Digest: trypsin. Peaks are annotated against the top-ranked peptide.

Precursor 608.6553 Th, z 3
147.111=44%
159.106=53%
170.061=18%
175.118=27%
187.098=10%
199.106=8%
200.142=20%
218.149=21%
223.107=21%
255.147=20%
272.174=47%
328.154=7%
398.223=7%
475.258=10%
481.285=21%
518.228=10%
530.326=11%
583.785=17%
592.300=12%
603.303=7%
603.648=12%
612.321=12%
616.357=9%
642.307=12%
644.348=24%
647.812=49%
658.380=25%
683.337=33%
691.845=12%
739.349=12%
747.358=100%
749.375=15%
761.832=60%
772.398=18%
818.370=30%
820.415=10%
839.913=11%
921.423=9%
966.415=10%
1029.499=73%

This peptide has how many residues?
The peptide is 15 residues long.

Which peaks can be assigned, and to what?
147.111 -> y1; 218.149 -> y2; 530.326 -> y5; 658.380 -> y6; 398.223 -> y7(2+); 481.285 -> b4; 644.348 -> b5; 772.398 -> b6; 1029.499 -> b8; 583.785 -> b9(2+); 647.812 -> b10(2+); 683.337 -> b11(2+); 747.358 -> b12(2+); 175.118 -> b3-18(2+)

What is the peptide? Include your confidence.
RPLNYQQEHQAQIAK (prob. 99%)